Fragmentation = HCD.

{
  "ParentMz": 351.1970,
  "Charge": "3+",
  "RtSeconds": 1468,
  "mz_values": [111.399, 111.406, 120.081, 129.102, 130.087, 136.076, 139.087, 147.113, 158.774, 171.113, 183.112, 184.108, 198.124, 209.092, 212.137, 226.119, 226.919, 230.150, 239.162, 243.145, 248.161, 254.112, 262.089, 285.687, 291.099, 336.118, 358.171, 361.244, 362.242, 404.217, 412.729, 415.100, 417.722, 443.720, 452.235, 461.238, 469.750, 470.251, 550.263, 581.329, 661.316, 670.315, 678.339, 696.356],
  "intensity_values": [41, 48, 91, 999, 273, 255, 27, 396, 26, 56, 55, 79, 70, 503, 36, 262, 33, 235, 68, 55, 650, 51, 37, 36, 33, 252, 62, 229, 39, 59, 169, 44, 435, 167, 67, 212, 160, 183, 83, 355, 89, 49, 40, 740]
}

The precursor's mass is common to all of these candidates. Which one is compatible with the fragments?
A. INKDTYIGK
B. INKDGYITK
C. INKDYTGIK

Choice B, INKDGYITK. Matched b and y fragment ions: 5 for A, 7 for B and 5 for C.

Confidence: 99%
Explained peaks:
147.113: y1
248.161: y2
361.244: y3
581.329: y5
696.356: y6
412.729: y7(2+)
469.750: y8(2+)
129.102: y1-H2O
130.087: y1-NH3
230.150: y2-H2O
678.339: y6-H2O
404.217: y7-NH3(2+)
461.238: y8-NH3(2+)
243.145: internal NK
336.118: internal DGY
358.171: internal NKD
136.076: Y immonium
470.251: y8(2+)+i